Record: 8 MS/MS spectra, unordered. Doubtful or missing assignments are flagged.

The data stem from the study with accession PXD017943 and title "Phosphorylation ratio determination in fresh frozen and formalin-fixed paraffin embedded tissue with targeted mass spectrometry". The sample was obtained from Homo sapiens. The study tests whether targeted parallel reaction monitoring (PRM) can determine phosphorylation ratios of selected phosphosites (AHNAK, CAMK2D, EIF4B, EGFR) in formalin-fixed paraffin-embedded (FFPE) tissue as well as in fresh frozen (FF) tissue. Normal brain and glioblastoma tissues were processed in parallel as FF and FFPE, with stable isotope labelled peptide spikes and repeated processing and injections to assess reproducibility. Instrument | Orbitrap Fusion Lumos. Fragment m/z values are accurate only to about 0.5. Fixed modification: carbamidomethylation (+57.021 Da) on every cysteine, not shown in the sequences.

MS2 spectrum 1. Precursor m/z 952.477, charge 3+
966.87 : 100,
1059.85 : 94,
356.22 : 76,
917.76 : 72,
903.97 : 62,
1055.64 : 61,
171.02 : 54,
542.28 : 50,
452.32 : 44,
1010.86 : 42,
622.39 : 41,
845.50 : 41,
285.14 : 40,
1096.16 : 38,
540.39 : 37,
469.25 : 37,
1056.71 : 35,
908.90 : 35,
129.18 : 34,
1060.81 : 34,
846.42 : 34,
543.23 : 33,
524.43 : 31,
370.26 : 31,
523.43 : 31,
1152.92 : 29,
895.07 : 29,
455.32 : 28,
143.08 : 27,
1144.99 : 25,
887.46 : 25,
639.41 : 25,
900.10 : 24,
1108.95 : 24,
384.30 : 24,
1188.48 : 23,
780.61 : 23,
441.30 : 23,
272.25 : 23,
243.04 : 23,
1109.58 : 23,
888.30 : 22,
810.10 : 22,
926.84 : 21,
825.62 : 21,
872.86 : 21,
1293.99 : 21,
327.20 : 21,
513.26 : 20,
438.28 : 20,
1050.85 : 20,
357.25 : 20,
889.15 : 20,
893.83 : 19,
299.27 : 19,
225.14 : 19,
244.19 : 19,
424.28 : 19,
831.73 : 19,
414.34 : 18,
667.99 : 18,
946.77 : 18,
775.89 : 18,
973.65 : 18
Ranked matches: no confident match
Precursor neutral mass: 2854.409 Da

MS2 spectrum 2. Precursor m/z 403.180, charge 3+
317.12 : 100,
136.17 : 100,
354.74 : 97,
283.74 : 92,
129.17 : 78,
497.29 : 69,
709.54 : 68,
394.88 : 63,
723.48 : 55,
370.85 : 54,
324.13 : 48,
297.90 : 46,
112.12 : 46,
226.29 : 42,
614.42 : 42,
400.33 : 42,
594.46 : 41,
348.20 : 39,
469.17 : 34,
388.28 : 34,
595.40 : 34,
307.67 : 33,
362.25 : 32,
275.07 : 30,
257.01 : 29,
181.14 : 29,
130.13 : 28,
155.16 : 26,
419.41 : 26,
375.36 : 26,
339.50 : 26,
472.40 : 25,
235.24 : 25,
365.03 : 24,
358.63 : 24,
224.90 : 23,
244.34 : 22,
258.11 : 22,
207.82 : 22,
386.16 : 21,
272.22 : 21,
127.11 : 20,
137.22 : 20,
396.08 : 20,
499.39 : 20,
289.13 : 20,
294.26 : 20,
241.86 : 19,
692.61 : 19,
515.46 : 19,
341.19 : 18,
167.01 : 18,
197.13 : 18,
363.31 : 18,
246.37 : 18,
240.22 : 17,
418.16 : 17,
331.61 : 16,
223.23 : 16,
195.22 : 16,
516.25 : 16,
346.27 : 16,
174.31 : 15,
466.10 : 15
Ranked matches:
1. KIS(+79.97)SAS(+79.97)GNKR (confidence 60%)
2. KISS(+79.97)AS(+79.97)GNKR (confidence 30%)
Same sequence; the site is what is uncertain.
Precursor neutral mass: 1206.518 Da
Annotated peaks (best match):
317.12 : 100 (none),
136.17 : 100 (none),
354.74 : 97 (none),
283.74 : 92 (none),
129.17 : 78 (none),
497.29 : 69 (none),
709.54 : 68 (none),
394.88 : 63 (none),
723.48 : 55 (none),
370.85 : 54 (precursor-H3PO4^3),
324.13 : 48 (none),
297.90 : 46 (none),
112.12 : 46 (none),
226.29 : 42 (none),
614.42 : 42 (none),
400.33 : 42 (y7^2),
594.46 : 41 (none),
348.20 : 39 (none),
469.17 : 34 (none),
388.28 : 34 (none),
595.40 : 34 (none),
307.67 : 33 (none),
362.25 : 32 (none),
275.07 : 30 (none),
257.01 : 29 (none),
181.14 : 29 (none),
130.13 : 28 (none),
155.16 : 26 (none),
419.41 : 26 (none),
375.36 : 26 (none),
339.50 : 26 (none),
472.40 : 25 (none),
235.24 : 25 (b5-H3PO4^2),
365.03 : 24 (none),
358.63 : 24 (none),
224.90 : 23 (none),
244.34 : 22 (none),
258.11 : 22 (none),
207.82 : 22 (none),
386.16 : 21 (none),
272.22 : 21 (none),
127.11 : 20 (none),
137.22 : 20 (none),
396.08 : 20 (none),
499.39 : 20 (none),
289.13 : 20 (none),
294.26 : 20 (none),
241.86 : 19 (none),
692.61 : 19 (none),
515.46 : 19 (none),
341.19 : 18 (none),
167.01 : 18 (none),
197.13 : 18 (none),
363.31 : 18 (none),
246.37 : 18 (none),
240.22 : 17 (none),
418.16 : 17 (none),
331.61 : 16 (none),
223.23 : 16 (none),
195.22 : 16 (none),
516.25 : 16 (none),
346.27 : 16 (none),
174.31 : 15 (none),
466.10 : 15 (none)

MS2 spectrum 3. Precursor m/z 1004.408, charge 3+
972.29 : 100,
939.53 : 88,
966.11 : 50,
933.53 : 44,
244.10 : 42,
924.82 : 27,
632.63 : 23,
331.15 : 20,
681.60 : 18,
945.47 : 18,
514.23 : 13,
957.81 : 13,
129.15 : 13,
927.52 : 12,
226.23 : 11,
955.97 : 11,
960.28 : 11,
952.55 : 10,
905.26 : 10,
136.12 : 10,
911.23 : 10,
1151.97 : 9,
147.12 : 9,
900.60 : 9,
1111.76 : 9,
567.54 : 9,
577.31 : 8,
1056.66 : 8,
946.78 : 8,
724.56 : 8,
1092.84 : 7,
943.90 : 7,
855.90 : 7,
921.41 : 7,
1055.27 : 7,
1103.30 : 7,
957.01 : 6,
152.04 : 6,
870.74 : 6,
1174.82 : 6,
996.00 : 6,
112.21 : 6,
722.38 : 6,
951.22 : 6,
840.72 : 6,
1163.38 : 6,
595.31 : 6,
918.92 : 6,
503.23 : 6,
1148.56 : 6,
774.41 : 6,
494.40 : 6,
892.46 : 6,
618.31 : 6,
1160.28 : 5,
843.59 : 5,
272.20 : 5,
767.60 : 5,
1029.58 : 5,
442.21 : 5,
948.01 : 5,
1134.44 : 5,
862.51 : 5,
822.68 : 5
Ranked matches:
1. IERDS(+79.97)REHEEPT(+79.97)TSEMAEETYSPK (confidence 35%)
2. IERDS(+79.97)REHEEPTT(+79.97)SEMAEETYSPK (confidence 30%)
3. IERDS(+79.97)REHEEPTTS(+79.97)EMAEETYSPK (confidence 30%)
Same sequence; the site is what is uncertain.
Species: Homo sapiens | Precursor neutral mass: 3010.202 Da
Annotated peaks (best match):
972.29 : 100 (none),
939.53 : 88 (none),
966.11 : 50 (none),
933.53 : 44 (none),
244.10 : 42 (y2),
924.82 : 27 (none),
632.63 : 23 (b10-H3PO4^2),
331.15 : 20 (y3),
681.60 : 18 (b10^2),
945.47 : 18 (none),
514.23 : 13 (b4),
957.81 : 13 (none),
129.15 : 13 (y1-H2O),
927.52 : 12 (none),
226.23 : 11 (y2-H2O),
955.97 : 11 (b23^3),
960.28 : 11 (none),
952.55 : 10 (none),
905.26 : 10 (b14-H2O^2),
136.12 : 10 (immonium Y),
911.23 : 10 (none),
1151.97 : 9 (none),
147.12 : 9 (y1),
900.60 : 9 (none),
1111.76 : 9 (none),
567.54 : 9 (none),
577.31 : 8 (y5-H2O),
1056.66 : 8 (none),
946.78 : 8 (none),
724.56 : 8 (none),
1092.84 : 7 (none),
943.90 : 7 (none),
855.90 : 7 (none),
921.41 : 7 (none),
1055.27 : 7 (none),
1103.30 : 7 (b8),
957.01 : 6 (none),
152.04 : 6 (none),
870.74 : 6 (b13^2),
1174.82 : 6 (none),
996.00 : 6 (none),
112.21 : 6 (none),
722.38 : 6 (none),
951.22 : 6 (none),
840.72 : 6 (none),
1163.38 : 6 (none),
595.31 : 6 (y5),
918.92 : 6 (none),
503.23 : 6 (b8-H3PO4^2),
1148.56 : 6 (none),
774.41 : 6 (none),
494.40 : 6 (none),
892.46 : 6 (none),
618.31 : 6 (none),
1160.28 : 5 (none),
843.59 : 5 (none),
272.20 : 5 (none),
767.60 : 5 (none),
1029.58 : 5 (none),
442.21 : 5 (none),
948.01 : 5 (none),
1134.44 : 5 (b9-H3PO4),
862.51 : 5 (none),
822.68 : 5 (none)

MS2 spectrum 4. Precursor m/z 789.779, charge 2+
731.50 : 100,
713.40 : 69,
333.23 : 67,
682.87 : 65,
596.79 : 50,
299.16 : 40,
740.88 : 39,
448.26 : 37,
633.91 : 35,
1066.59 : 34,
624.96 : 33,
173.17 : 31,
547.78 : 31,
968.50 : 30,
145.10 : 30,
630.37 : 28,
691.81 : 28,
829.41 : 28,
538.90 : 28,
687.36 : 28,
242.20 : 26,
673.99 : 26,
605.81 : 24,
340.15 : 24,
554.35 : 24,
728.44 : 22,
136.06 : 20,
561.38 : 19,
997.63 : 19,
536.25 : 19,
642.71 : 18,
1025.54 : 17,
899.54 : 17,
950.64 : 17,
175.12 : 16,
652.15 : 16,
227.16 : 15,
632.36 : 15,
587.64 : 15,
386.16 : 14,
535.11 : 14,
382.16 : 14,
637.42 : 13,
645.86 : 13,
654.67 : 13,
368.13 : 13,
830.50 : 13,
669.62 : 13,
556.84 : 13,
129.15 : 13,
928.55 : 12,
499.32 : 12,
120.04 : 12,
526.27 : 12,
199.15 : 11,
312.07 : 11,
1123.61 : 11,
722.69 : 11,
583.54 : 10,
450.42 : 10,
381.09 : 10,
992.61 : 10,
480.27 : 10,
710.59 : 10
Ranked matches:
1. TAS(+79.97)GSS(+79.97)VTS(+79.97)LDGTR (confidence 65%)
2. TAS(+79.97)GS(+79.97)SVTS(+79.97)LDGTR (confidence 25%)
Same sequence; the site is what is uncertain.
Species: Homo sapiens | Precursor neutral mass: 1577.543 Da
Annotated peaks (best match):
731.50 : 100 (y7-H3PO4),
713.40 : 69 (none),
333.23 : 67 (y3),
682.87 : 65 (none),
596.79 : 50 (none),
299.16 : 40 (b4-H3PO4),
740.88 : 39 (precursor-H3PO4^2),
448.26 : 37 (y4),
633.91 : 35 (none),
1066.59 : 34 (none),
624.96 : 33 (none),
173.17 : 31 (b2),
547.78 : 31 (none),
968.50 : 30 (none),
145.10 : 30 (a2),
630.37 : 28 (y6-H3PO4),
691.81 : 28 (none),
829.41 : 28 (y7),
538.90 : 28 (none),
687.36 : 28 (none),
242.20 : 26 (b3-H3PO4),
673.99 : 26 (none),
605.81 : 24 (none),
340.15 : 24 (b3),
554.35 : 24 (none),
728.44 : 22 (y6),
136.06 : 20 (none),
561.38 : 19 (y5),
997.63 : 19 (none),
536.25 : 19 (none),
642.71 : 18 (none),
1025.54 : 17 (none),
899.54 : 17 (none),
950.64 : 17 (none),
175.12 : 16 (y1),
652.15 : 16 (none),
227.16 : 15 (none),
632.36 : 15 (none),
587.64 : 15 (none),
386.16 : 14 (b5-H3PO4),
535.11 : 14 (none),
382.16 : 14 (none),
637.42 : 13 (none),
645.86 : 13 (none),
654.67 : 13 (none),
368.13 : 13 (none),
830.50 : 13 (none),
669.62 : 13 (none),
556.84 : 13 (none),
129.15 : 13 (none),
928.55 : 12 (y8),
499.32 : 12 (y9-H3PO4^2),
120.04 : 12 (none),
526.27 : 12 (none),
199.15 : 11 (none),
312.07 : 11 (a3),
1123.61 : 11 (none),
722.69 : 11 (none),
583.54 : 10 (none),
450.42 : 10 (none),
381.09 : 10 (none),
992.61 : 10 (none),
480.27 : 10 (none),
710.59 : 10 (none)

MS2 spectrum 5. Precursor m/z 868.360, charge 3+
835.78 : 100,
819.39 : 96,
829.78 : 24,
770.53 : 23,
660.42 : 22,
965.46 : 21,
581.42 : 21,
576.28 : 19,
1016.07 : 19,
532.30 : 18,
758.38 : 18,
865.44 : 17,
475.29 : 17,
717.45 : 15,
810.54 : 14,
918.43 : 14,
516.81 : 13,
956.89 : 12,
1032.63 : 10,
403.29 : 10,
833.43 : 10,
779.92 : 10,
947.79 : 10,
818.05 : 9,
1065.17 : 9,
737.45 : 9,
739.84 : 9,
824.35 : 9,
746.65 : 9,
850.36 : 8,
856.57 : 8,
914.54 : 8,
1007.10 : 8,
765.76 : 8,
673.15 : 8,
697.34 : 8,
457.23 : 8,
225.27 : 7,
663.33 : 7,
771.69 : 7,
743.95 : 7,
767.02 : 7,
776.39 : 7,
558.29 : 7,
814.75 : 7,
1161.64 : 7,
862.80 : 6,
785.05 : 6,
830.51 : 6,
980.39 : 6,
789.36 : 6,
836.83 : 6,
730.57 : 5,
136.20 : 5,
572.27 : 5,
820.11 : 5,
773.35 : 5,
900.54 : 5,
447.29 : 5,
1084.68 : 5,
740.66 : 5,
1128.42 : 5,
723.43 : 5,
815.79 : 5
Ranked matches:
1. YSSHTSLGNVS(+79.97)NDENEEKENNR (confidence 99%)
Species: Homo sapiens | Precursor neutral mass: 2602.058 Da | Residues the ladder does not order: Y1-H4, N9-D13
Annotated peaks:
835.78 : 100 (precursor-H3PO4^3),
819.39 : 96 (none),
829.78 : 24 (none),
770.53 : 23 (y12-H2O^2),
660.42 : 22 (y5),
965.46 : 21 (y17-H3PO4^2),
581.42 : 21 (y9^2),
576.28 : 19 (b5),
1016.07 : 19 (y18-H3PO4^2),
532.30 : 18 (y4),
758.38 : 18 (b7-H2O),
865.44 : 17 (y15-H3PO4^2),
475.29 : 17 (b4),
717.45 : 15 (none),
810.54 : 14 (b21^3),
918.43 : 14 (y7),
516.81 : 13 (y8^2),
956.89 : 12 (none),
1032.63 : 10 (y8),
403.29 : 10 (y3),
833.43 : 10 (b8),
779.92 : 10 (none),
947.79 : 10 (none),
818.05 : 9 (none),
1065.17 : 9 (y18^2),
737.45 : 9 (b14-H3PO4^2),
739.84 : 9 (none),
824.35 : 9 (none),
746.65 : 9 (none),
850.36 : 8 (none),
856.57 : 8 (none),
914.54 : 8 (y15^2),
1007.10 : 8 (none),
765.76 : 8 (none),
673.15 : 8 (b13-H3PO4^2),
697.34 : 8 (none),
457.23 : 8 (b4-H2O),
225.27 : 7 (none),
663.33 : 7 (b6),
771.69 : 7 (none),
743.95 : 7 (none),
767.02 : 7 (none),
776.39 : 7 (b7),
558.29 : 7 (none),
814.75 : 7 (none),
1161.64 : 7 (y9),
862.80 : 6 (none),
785.05 : 6 (none),
830.51 : 6 (none),
980.39 : 6 (none),
789.36 : 6 (y6),
836.83 : 6 (none),
730.57 : 5 (y12-H3PO4^2),
136.20 : 5 (none),
572.27 : 5 (none),
820.11 : 5 (none),
773.35 : 5 (none),
900.54 : 5 (y7-H2O),
447.29 : 5 (a4),
1084.68 : 5 (y19-H3PO4^2),
740.66 : 5 (none),
1128.42 : 5 (none),
723.43 : 5 (none),
815.79 : 5 (none)

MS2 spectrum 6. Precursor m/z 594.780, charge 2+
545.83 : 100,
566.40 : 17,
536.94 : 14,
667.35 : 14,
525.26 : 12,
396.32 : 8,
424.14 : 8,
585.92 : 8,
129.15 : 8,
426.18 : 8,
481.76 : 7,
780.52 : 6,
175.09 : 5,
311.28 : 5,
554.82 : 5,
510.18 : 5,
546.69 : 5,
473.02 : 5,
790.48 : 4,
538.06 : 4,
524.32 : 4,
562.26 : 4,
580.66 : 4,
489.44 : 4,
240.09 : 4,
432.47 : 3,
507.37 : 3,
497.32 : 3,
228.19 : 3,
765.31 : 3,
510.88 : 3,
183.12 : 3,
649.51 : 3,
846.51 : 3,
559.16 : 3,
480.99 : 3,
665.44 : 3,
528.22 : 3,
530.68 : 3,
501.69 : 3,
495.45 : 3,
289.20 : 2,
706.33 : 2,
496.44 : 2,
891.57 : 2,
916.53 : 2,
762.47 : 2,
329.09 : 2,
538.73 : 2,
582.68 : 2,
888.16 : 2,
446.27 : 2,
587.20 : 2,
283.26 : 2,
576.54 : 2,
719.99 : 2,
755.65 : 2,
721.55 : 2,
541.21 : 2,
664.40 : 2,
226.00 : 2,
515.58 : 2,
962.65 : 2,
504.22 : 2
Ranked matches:
1. ARDT(+79.97)KFTNR (confidence 98%)
Precursor neutral mass: 1187.545 Da | Residues the ladder does not order: A1-R2, D3-T4, F6-T7
Annotated peaks:
545.83 : 100 (precursor-H3PO4^2),
566.40 : 17 (none),
536.94 : 14 (y4),
667.35 : 14 (none),
525.26 : 12 (none),
396.32 : 8 (none),
424.14 : 8 (none),
585.92 : 8 (none),
129.15 : 8 (none),
426.18 : 8 (b4-H3PO4),
481.76 : 7 (none),
780.52 : 6 (none),
175.09 : 5 (y1),
311.28 : 5 (none),
554.82 : 5 (none),
510.18 : 5 (none),
546.69 : 5 (none),
473.02 : 5 (none),
790.48 : 4 (none),
538.06 : 4 (y4 iso1),
524.32 : 4 (b4),
562.26 : 4 (none),
580.66 : 4 (none),
489.44 : 4 (none),
240.09 : 4 (none),
432.47 : 3 (none),
507.37 : 3 (none),
497.32 : 3 (none),
228.19 : 3 (b2),
765.31 : 3 (none),
510.88 : 3 (none),
183.12 : 3 (none),
649.51 : 3 (none),
846.51 : 3 (none),
559.16 : 3 (none),
480.99 : 3 (none),
665.44 : 3 (y5),
528.22 : 3 (none),
530.68 : 3 (none),
501.69 : 3 (none),
495.45 : 3 (none),
289.20 : 2 (y2),
706.33 : 2 (none),
496.44 : 2 (none),
891.57 : 2 (none),
916.53 : 2 (b8-H3PO4),
762.47 : 2 (none),
329.09 : 2 (none),
538.73 : 2 (none),
582.68 : 2 (none),
888.16 : 2 (none),
446.27 : 2 (none),
587.20 : 2 (none),
283.26 : 2 (none),
576.54 : 2 (none),
719.99 : 2 (none),
755.65 : 2 (none),
721.55 : 2 (none),
541.21 : 2 (none),
664.40 : 2 (none),
226.00 : 2 (none),
515.58 : 2 (none),
962.65 : 2 (none),
504.22 : 2 (none)

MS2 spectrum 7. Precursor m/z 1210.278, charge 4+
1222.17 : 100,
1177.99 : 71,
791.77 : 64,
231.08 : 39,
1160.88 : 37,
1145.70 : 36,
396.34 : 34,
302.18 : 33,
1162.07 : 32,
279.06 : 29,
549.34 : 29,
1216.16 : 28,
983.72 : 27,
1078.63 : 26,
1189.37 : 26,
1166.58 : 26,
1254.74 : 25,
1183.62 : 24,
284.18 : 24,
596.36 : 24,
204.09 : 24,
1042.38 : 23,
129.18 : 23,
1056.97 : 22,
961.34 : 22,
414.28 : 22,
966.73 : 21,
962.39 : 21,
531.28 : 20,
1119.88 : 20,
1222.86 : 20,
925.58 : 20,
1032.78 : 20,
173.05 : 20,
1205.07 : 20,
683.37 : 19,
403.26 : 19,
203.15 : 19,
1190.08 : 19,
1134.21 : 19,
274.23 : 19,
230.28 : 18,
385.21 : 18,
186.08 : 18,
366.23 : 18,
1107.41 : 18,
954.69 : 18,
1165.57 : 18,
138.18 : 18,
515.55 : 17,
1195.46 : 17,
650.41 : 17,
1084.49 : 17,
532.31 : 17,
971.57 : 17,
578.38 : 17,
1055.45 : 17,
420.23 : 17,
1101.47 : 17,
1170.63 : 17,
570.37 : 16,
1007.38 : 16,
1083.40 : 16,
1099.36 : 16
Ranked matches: unknown
Precursor neutral mass: 4837.083 Da

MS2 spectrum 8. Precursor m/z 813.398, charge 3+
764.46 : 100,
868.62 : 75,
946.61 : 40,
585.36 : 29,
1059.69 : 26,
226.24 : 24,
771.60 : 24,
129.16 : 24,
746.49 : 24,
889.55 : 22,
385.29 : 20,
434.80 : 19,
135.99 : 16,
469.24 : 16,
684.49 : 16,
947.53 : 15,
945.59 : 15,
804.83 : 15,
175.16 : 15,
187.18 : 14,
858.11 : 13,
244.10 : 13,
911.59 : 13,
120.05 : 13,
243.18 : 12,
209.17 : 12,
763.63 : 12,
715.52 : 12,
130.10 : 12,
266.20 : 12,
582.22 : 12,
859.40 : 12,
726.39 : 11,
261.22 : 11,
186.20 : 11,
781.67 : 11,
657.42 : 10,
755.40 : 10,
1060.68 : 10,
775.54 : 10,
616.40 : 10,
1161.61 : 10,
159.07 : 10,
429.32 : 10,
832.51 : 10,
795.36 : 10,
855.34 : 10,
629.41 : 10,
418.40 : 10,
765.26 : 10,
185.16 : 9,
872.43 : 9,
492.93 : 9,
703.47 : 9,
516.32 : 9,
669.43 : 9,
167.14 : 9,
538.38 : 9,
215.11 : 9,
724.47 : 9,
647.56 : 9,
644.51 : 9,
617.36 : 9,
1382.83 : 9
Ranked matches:
1. NKPYISWPSS(+79.97)GGSEPSVTVPLR (confidence 35%)
2. NKPYISWPS(+79.97)SGGSEPSVTVPLR (confidence 35%)
3. NKPYISWPSSGGS(+79.97)EPSVTVPLR (confidence 30%)
Same sequence; the site is what is uncertain.
Species: Homo sapiens | Precursor neutral mass: 2437.172 Da
Annotated peaks (best match):
764.46 : 100 (none),
868.62 : 75 (y8 or y16^2),
946.61 : 40 (none),
585.36 : 29 (y5),
1059.69 : 26 (none),
226.24 : 24 (none),
771.60 : 24 (y7),
129.16 : 24 (none),
746.49 : 24 (none),
889.55 : 22 (b7),
385.29 : 20 (y3),
434.80 : 19 (y8^2),
135.99 : 16 (immonium Y),
469.24 : 16 (none),
684.49 : 16 (y6),
947.53 : 15 (none),
945.59 : 15 (none),
804.83 : 15 (none),
175.16 : 15 (y1),
187.18 : 14 (none),
858.11 : 13 (none),
244.10 : 13 (none),
911.59 : 13 (none),
120.05 : 13 (none),
243.18 : 12 (b2),
209.17 : 12 (none),
763.63 : 12 (none),
715.52 : 12 (none),
130.10 : 12 (none),
266.20 : 12 (none),
582.22 : 12 (none),
859.40 : 12 (none),
726.39 : 11 (none),
261.22 : 11 (none),
186.20 : 11 (none),
781.67 : 11 (none),
657.42 : 10 (none),
755.40 : 10 (none),
1060.68 : 10 (none),
775.54 : 10 (y15^2 or y21^3),
616.40 : 10 (b5),
1161.61 : 10 (none),
159.07 : 10 (immonium W),
429.32 : 10 (none),
832.51 : 10 (none),
795.36 : 10 (none),
855.34 : 10 (none),
629.41 : 10 (none),
418.40 : 10 (none),
765.26 : 10 (none),
185.16 : 9 (none),
872.43 : 9 (b7-NH3),
492.93 : 9 (none),
703.47 : 9 (b6),
516.32 : 9 (none),
669.43 : 9 (none),
167.14 : 9 (none),
538.38 : 9 (none),
215.11 : 9 (a2),
724.47 : 9 (none),
647.56 : 9 (none),
644.51 : 9 (none),
617.36 : 9 (none),
1382.83 : 9 (none)